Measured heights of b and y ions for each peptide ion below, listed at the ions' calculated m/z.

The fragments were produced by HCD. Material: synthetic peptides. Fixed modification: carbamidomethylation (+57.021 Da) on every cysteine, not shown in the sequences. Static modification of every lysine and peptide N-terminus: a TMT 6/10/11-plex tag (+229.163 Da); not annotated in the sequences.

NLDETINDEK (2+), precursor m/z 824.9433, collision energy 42
{"mz": 344.213, "int": 1.00} b1; {"mz": 376.276, "int": 0.46} y1; {"mz": 457.297, "int": 0.22} b2; {"mz": 505.318, "int": 0.56} y2; {"mz": 572.324, "int": 0.75} b3; {"mz": 620.345, "int": 0.11} y3; {"mz": 701.367, "int": 0.31} b4; {"mz": 734.388, "int": 0.15} y4; {"mz": 802.414, "int": 0.23} b5; {"mz": 847.472, "int": 0.06} y5;
{"mz": 915.498, "int": 0.04} b6; {"mz": 948.520, "int": 0.05} y6; {"mz": 1029.541, "int": 0.04} b7; {"mz": 1077.562, "int": 0.04} y7; {"mz": 1144.568, "int": 0.07} b8; {"mz": 1192.589, "int": 0.03} y8; {"mz": 1273.611, "int": 0.01} b9; {"mz": 1305.674, "int": 0.01} y9

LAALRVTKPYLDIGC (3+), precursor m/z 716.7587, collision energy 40
{"mz": 179.048, "int": 1.00} y1; {"mz": 236.070, "int": 0.83} y2; {"mz": 343.254, "int": 0.43} b1; {"mz": 349.154, "int": 0.06} y3; {"mz": 377.760, "int": 0.21} b5^2+; {"mz": 414.291, "int": 0.32} b2; {"mz": 477.819, "int": 0.04} b7^2+; {"mz": 485.328, "int": 0.51} b3; {"mz": 598.413, "int": 0.21} b4; {"mz": 656.447, "int": 0.13} b8^2+;
{"mz": 704.974, "int": 0.02} b9^2+; {"mz": 754.514, "int": 0.06} b5; {"mz": 786.505, "int": 0.34} b10^2+; {"mz": 837.381, "int": 0.04} y7; {"mz": 843.048, "int": 0.13} b11^2+; {"mz": 900.561, "int": 0.68} b12^2+; {"mz": 903.511, "int": 0.06} y14^2+; {"mz": 954.630, "int": 0.11} b7

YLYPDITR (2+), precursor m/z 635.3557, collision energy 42
{"mz": 175.119, "int": 0.69} y1; {"mz": 276.167, "int": 0.13} y2; {"mz": 389.251, "int": 1.00} y3; {"mz": 393.234, "int": 0.69} b1; {"mz": 504.278, "int": 0.03} y4; {"mz": 506.318, "int": 0.66} b2; {"mz": 601.330, "int": 0.21} y5; {"mz": 669.381, "int": 0.54} b3; {"mz": 764.394, "int": 0.13} y6; {"mz": 877.478, "int": 0.13} y7;
{"mz": 881.461, "int": 0.46} b5; {"mz": 994.545, "int": 0.02} b6; {"mz": 1095.592, "int": 0.05} b7